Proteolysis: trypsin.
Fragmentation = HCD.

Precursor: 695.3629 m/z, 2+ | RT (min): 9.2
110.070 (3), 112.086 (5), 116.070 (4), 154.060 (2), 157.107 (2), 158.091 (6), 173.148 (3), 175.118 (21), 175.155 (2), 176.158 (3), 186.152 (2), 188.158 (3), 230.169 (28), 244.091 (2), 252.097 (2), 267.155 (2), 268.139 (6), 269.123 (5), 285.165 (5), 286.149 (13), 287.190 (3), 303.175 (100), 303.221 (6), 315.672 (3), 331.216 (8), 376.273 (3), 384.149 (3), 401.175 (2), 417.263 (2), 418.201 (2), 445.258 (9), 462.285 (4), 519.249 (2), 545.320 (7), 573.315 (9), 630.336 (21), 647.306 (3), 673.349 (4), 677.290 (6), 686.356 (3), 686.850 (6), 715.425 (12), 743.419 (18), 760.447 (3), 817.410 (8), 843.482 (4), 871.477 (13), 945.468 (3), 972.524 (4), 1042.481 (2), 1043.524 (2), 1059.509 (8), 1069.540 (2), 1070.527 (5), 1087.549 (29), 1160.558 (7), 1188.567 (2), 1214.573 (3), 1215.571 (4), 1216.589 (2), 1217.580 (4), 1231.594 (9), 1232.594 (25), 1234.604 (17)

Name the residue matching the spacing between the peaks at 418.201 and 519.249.
The gap amounts to 101.048; the matching residue is threonine (T) at residue mass 101.048.

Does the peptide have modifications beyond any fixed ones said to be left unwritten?
Yes. Modification entry: a TMT 6/10/11-plex tag on the N-terminus.

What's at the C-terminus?
Arginine, R.

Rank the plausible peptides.
(+229.16)-TNQGLQTDQR
Match confidence: very strong, 99%

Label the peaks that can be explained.
303.175 is y2; 1087.549 is b8; 230.169 is intact tag; 175.118 is y1; 630.336 is b4; 743.419 is b5; 286.149 is y2-17; 871.477 is b6; 715.425 is a5; 573.315 is b3; 445.258 is b2; 331.216 is b1; 817.410 is y7; 1059.509 is y9; 545.320 is a3; 686.850 is prec-17^2; 303.221 is a1; 158.091 is y1-17; 1070.527 is b8-17; 285.165 is y2-18; 112.086 is immonium R-17; 843.482 is a6; 972.524 is b7; 686.356 is prec-18^2; 945.468 is y8; 647.306 is y5; 244.091 is internal DQ; 157.107 is y1-18; 1042.481 is y9-17; 519.249 is y4; 1069.540 is b8-18; 418.201 is y3; 401.175 is y3-17; 417.263 is a2

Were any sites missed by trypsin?
None were missed.